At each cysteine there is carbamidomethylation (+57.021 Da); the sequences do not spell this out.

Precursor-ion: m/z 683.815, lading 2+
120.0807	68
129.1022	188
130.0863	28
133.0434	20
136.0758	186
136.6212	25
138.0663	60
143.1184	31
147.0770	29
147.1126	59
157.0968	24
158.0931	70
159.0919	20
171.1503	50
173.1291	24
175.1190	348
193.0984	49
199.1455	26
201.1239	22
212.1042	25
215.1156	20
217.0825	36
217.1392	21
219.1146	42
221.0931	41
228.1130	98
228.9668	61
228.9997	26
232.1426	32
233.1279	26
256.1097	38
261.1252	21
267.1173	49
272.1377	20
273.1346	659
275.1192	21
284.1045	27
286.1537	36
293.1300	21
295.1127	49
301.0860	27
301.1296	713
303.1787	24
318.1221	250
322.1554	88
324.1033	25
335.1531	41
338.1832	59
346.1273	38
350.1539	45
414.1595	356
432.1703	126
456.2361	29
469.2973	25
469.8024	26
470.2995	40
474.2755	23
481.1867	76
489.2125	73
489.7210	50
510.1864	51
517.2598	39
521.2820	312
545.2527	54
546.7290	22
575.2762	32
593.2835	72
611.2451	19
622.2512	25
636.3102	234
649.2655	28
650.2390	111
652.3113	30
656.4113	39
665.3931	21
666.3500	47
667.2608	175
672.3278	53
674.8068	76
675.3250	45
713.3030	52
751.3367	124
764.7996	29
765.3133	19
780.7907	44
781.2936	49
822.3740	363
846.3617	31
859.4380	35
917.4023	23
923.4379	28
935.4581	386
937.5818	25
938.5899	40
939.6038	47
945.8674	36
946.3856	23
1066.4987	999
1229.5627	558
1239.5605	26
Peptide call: HYMIADDAFAGR
ID confidence: 99%
Modified residues: none
Molecular formula: C60H87N17O18S
Calculated monoisotopic mass: 1365.6136 Da
Bonds covered: 10 of 11
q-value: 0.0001
Residues the ladder does not order: A8-F9
Assignments:
m/z 120.0807: imm(F)
m/z 136.0758: imm(Y)
m/z 158.0931: y1-NH3
m/z 175.1190: y1
m/z 215.1156: y2-NH3
m/z 219.1146: internal AF
m/z 232.1426: y2
m/z 267.1173: internal YM-CO
m/z 273.1346: a2
m/z 286.1537: y3-NH3
m/z 295.1127: internal YM
m/z 301.1296: b2
m/z 303.1787: y3
m/z 414.1595: b3-H2O
m/z 432.1703: b3
m/z 517.2598: a4
m/z 521.2820: y5
m/z 545.2527: b4
m/z 636.3102: y6
m/z 674.8068: precursor-H2O^2
m/z 713.3030: b6-H2O
m/z 751.3367: y7
m/z 822.3740: y8
m/z 935.4581: y9
m/z 1066.4987: y10
m/z 1229.5627: y11

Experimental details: The sample: organism: Metallosphaera javensis; material: whole cells; treatment: none (host monoculture). Proteins were subjected to digestion with trypsin. Note that the data were acquired on Orbitrap Exploris 480 with HCD fragmentation.